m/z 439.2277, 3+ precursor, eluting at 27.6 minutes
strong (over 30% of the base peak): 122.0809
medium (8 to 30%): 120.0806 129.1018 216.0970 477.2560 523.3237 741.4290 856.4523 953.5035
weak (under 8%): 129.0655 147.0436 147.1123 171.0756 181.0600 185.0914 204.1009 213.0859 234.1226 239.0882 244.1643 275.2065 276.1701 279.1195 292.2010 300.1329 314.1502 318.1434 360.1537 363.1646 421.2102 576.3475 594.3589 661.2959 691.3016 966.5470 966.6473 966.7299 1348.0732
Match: TNFPDFATFKK (0.99)
Modified residues: none
Calculated mass: 1314.6608 Da
Explained intensity: 44%
Cleavages seen: 8 of 10
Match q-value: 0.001
Protein: Kinesin-like protein (SS50377_17328, V6LES0)
Taxon: Spironucleus salmonicida
Interpreted peaks: imm F = 120.0806; y1-H2O = 129.1018; y1 = 147.1123; b2 = 216.0970; y2 = 275.2065; int(FPD) = 360.1537; b3 = 363.1646; y8++ = 477.2560; y4 = 523.3237; y5-H2O = 576.3475; y5 = 594.3589; y6 = 741.4290; y7 = 856.4523; y8 = 953.5035

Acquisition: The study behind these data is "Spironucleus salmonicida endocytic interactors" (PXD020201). The sample analysed here came from Spironucleus salmonicida. Experimental condition: extract: native anti-HA co-immunoprecipitation eluate. Proteolysis: trypsin. Measured on Orbitrap Fusion Lumos.